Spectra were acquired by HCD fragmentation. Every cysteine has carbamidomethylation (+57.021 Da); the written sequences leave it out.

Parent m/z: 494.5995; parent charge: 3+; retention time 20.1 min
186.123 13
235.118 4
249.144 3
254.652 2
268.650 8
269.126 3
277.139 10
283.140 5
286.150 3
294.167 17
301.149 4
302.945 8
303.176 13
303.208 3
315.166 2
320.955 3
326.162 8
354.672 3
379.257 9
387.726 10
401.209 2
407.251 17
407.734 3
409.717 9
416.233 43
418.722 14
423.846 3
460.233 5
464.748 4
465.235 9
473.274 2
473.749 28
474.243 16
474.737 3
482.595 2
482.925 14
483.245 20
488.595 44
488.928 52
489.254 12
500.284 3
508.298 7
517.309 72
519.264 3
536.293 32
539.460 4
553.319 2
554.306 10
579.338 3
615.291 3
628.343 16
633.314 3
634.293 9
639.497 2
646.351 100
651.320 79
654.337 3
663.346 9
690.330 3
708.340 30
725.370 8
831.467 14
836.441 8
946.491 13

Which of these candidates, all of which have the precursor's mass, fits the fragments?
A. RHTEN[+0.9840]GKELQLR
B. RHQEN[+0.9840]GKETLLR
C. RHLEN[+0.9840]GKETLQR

RHLEN[+0.9840]GKETLQR, candidate C.

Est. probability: 99%
Peaks accounted for: 303.176 = y2, 517.309 = y4, 646.351 = y5, 387.726 = y6++, 831.467 = y7, 416.233 = y7++, 946.491 = y8, 473.749 = y8++, 663.346 = y11++, 294.167 = b2, 407.251 = b3, 536.293 = b4, 268.650 = b4++, 651.320 = b5, 326.162 = b5++, 708.340 = b6, 354.672 = b6++, 836.441 = b7, 418.722 = b7++, 483.245 = b8++, 654.337 = b11++, 286.150 = y2-NH3, 500.284 = y4-NH3, 628.343 = y5-H2O, 315.166 = y5-NH3++, 464.748 = y8-H2O++, 465.235 = y8-NH3++, 277.139 = b2-NH3, 519.264 = b4-NH3, 633.314 = b5-H2O, 634.293 = b5-NH3, 690.330 = b6-H2O, 409.717 = b7-H2O++, 379.257 = a3, 508.298 = a4, 488.595 = parent-H2O+++, 488.928 = parent-NH3+++, 186.123 = internal-GK, 301.149 = internal-N[+0.9840]GK